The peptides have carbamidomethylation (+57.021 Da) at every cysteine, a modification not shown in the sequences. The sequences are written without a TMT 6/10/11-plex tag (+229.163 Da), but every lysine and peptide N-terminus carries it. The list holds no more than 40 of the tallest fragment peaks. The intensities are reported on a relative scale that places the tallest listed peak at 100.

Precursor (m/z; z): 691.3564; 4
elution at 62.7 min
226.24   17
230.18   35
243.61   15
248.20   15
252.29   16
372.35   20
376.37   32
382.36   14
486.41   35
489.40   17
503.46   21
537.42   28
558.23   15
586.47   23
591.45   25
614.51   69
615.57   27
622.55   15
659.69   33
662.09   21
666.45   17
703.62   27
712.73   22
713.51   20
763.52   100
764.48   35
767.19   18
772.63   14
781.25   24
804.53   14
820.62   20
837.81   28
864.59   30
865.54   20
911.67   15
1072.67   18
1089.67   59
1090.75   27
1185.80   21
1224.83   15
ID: AANQVEETLHTHLPQTPETNFR, high
Mods: only the fixed ones
Formula: C117[13C]4H189N34[15N]O39
Monoisotopic mass: 2761.3986 Da
Cleavages seen: 13 of 21
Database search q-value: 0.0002
Protein: Zinc finger MYM-type protein 4 (ZMYM4, Q5VZL5)
Residues: 202-223
Organism: Homo sapiens
Neutral mass: 2761.396 Da
Order taken from the database: A1-A2, V5-T8, H10-T11, T19-R22
Matched peaks: 763.52 [y6]; 614.51 [b4]; 1089.67 [y9]; 764.48 [y6 13C]; 486.41 [b3]; 864.59 [y7]; 837.81 [b13^2]; 537.42 [y4]; 615.57 [b4 13C]; 703.62 [b11-H2O^2]; 1090.75 [y9 13C]; 591.45 [b14^3]; 781.25 [b12^2]; 586.47 [a4]; 712.73 [b11^2]; 1185.80 [b9]; 865.54 [y7 13C]; 372.35 [b2]; 1072.67 [b8]; 666.45 [y5]; 382.36 [y6^2]

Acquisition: The origin of the sample is Homo sapiens. The protease used was trypsin. Setup: Orbitrap Fusion, HCD. Fragment m/z values are accurate only to about 0.5.